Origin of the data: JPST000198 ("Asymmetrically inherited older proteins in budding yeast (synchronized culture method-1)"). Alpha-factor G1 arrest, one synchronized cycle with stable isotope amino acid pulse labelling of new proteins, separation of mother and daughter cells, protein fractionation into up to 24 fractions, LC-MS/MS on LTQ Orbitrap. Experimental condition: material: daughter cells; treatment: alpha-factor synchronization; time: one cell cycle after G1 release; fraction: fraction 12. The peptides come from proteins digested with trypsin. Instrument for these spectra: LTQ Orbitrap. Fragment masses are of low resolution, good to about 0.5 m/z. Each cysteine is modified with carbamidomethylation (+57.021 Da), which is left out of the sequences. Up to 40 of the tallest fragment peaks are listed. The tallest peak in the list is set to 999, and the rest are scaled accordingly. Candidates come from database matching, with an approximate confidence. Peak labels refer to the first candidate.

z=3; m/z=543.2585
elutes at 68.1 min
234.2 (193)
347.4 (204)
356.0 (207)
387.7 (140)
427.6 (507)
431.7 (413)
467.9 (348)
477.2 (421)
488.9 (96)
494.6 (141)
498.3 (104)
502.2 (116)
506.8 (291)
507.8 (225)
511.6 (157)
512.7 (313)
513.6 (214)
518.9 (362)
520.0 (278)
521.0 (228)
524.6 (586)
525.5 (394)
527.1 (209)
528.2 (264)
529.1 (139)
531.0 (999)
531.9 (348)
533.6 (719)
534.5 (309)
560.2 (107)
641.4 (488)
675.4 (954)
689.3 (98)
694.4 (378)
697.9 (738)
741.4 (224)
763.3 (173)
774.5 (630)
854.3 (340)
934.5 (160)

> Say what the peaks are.
y2 +SK at 234.2 | y5 +NVL at 560.2 | y6 +D at 675.4 | y7 +V at 774.5 | y7²⁺ at 387.7 | y8 +C at 934.5 | y8²⁺ at 467.9 | b5 at 694.4 | b6 +C at 854.3 | b6²⁺ at 427.6 | b7²⁺ +V at 477.2 | b10²⁺ +DNV at 641.4 | b11²⁺ +L at 697.9 | b12²⁺ +S at 741.4 | b11-NH3²⁺ or b11-H2O²⁺ at 689.3

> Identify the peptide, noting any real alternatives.
HVYMYCVDNVLSK - 99%